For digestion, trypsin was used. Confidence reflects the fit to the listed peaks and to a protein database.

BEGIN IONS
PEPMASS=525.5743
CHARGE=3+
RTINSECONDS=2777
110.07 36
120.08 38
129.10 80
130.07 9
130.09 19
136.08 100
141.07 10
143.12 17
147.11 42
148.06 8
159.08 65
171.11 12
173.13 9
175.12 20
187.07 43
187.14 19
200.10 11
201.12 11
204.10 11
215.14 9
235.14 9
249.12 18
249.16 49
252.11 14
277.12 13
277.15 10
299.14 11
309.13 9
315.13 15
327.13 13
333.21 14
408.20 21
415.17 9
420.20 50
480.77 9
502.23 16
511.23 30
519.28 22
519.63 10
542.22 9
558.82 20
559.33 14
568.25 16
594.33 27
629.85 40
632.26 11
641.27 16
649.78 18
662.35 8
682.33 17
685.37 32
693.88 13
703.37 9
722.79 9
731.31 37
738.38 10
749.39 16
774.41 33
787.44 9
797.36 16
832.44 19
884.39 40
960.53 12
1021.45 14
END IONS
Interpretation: IYYNHSDYVGGMR
How sure: 99%
PTMs: none
Molecular formula: C70H99N19O21S
Calculated mass: 1573.6984 Da
Intensity explained: 38%
Bond coverage: 10 of 12
Precursor neutral mass: 1573.701 Da
Peaks accounted for: {"Imm-H": 110.07, "Imm-Y": 136.08, "y(1)": 175.12, "a(2)": 249.16, "b(2)": 277.15, "int. YNH": 415.17, "y(4)": 420.20, "y(9)-H2O 2+": 502.23, "y(9) 2+": 511.23, "y(5)": 519.28, "y(10) 2+": 568.25, "y(11)-NH3 2+": 641.27, "y(11) 2+": 649.78, "y(6)": 682.33, "y(12)-NH3 2+": 722.79, "y(12) 2+": 731.31, "y(7)": 797.36, "y(8)": 884.39, "y(9)": 1021.45}
Likely interfering peptide: DAQAAGVKDGDIVSVK, 3+, precursor 524.95. Ions: y(1) 147.11, b(2) 187.07, b(3) 315.13, y(3) 333.21, y(8) 832.44, y(9) 960.53